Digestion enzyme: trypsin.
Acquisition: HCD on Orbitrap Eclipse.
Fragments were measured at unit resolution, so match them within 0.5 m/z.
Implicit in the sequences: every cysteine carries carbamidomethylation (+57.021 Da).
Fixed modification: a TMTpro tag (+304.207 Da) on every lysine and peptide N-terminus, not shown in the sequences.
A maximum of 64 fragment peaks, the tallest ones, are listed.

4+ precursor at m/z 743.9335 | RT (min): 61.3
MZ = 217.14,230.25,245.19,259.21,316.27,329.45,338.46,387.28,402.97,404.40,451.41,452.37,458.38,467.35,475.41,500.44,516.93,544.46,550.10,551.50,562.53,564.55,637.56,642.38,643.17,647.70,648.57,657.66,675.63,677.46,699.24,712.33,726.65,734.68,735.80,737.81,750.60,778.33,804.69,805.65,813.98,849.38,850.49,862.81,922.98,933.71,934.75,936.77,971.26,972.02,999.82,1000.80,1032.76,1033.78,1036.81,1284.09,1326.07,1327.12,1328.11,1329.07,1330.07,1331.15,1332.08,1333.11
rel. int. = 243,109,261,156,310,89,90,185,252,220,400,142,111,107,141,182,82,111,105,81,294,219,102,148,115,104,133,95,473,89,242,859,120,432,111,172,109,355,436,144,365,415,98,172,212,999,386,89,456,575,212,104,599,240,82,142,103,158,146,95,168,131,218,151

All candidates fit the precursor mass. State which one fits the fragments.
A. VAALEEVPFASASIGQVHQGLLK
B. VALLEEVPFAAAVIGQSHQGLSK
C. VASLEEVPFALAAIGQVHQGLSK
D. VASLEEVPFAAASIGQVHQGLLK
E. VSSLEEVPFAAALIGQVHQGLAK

The peptide is VASLEEVPFAAASIGQVHQGLLK (D). How many b and y ions does each candidate match? 15 for A, 3 for B, 13 for C, 24 for D and 8 for E.

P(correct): 0.99
Assignments: 451.41 y(1), 564.55 y(2), 734.68 y(4), 862.81 y(5), 999.82 y(6), 500.44 y(6)++, 550.10 y(7)++, 699.24 y(10)++, 778.33 y(12)++, 813.98 y(13)++, 849.38 y(14)++, 922.98 y(15)++, 971.26 y(16)++, 404.40 b(1), 475.41 b(2), 562.53 b(3), 675.63 b(4), 933.71 b(6), 1032.76 b(7), 544.46 b(3)-H2O, 657.66 b(4)-H2O, 804.69 b(5) or y(20)+++, 452.37 y(1) isotope, 735.80 y(4) isotope, 934.75 b(6) isotope, 1000.80 y(6) isotope, 1033.78 b(7) isotope